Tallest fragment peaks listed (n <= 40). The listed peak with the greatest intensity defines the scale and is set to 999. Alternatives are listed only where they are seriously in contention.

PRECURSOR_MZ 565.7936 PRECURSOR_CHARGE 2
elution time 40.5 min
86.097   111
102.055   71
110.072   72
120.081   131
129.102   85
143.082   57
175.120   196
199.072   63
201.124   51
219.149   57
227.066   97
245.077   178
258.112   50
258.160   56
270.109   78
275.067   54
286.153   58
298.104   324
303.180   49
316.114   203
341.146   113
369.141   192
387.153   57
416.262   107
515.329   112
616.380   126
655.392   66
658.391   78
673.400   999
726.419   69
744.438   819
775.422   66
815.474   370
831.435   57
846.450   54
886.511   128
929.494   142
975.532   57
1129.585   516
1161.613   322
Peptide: EDAAAGTVLQR (confident)
PTMs: none
Molecular formula: C46H79N15O18
Calculated monoisotopic mass: 1129.5728 Da
Mass error: -0.1 ppm
Matched intensity: 68%
Species: Homo sapiens
Measured neutral mass: 1129.573 Da
Order not shown by the fragments: E1-D2
Fragment annotation: 175.120 y1 +R; 303.180 y2 +Q; 416.262 y3 +L; 515.329 y4 +V; 616.380 y5 +T; 673.400 y6 +G; 744.438 y7 +A; 815.474 y8 +A; 886.511 y9 +A; 245.077 b2 +ED; 316.114 b3 +A; 387.153 b4 +A; 286.153 y2-NH3; 655.392 y6-H2O; 726.419 y7-H2O; 227.066 b2-H2O; 298.104 b3-H2O; 369.141 b4-H2O; 102.055 a1; 143.082 int. AA; 201.124 int. TV; 86.097 Imm-L/I

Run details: Material from Homo sapiens was analysed. Experimental condition: extract: MHC class I immunoprecipitated peptides. No protease was added before measurement. The experiment used orbitrap as its mass spectrometer.